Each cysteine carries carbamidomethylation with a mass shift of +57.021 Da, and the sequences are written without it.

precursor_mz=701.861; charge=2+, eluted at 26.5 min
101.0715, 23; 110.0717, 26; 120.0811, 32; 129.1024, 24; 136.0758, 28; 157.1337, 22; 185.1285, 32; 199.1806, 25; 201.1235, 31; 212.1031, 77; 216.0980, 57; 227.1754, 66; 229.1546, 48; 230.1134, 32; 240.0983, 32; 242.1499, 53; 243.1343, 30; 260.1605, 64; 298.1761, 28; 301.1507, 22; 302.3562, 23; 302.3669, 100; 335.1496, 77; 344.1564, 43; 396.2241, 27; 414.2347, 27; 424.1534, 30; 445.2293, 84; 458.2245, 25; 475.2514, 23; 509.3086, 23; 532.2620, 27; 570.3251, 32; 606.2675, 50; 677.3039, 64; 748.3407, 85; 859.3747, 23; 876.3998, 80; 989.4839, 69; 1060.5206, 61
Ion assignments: y2 = 335.1496, y5 = 606.2675, y6 = 677.3039, y7 = 748.3407, y8 = 876.3998, y9 = 989.4839, y10 = 1060.5206, b3 = 230.1134, b5 = 414.2347, y8-NH3 = 859.3747, b3-H2O = 212.1031, b5-H2O = 396.2241, b6-H2O = 509.3086, int. AL-CO = 157.1337, int. AL = 185.1285, int. LQ = 242.1499, imm(Q) = 101.0715
Best hit: GTALALQAAGVDCR
How sure: 99%
Theoretical neutral mass: 1401.7034 Da; Cleavages seen: 8 of 13; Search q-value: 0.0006; Source protein: Carbamoyl phosphate synthase large chain (carB, A0AAN5KRW8); Position in protein: 974-987; Organism: Legionella pneumophila; Measured neutral mass: 1401.707 Da; Order taken from the database: G1-A3, G10-D12, C13-R14

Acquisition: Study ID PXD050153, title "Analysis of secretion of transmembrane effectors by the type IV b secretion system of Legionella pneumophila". Sample species: Legionella pneumophila. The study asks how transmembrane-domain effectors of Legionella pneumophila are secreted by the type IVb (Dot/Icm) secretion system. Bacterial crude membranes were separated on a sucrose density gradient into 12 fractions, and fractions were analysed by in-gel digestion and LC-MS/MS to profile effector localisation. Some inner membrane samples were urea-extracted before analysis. The proteins had been digested by trypsin. Instrument used: Q Exactive. Fragmentation used: HCD.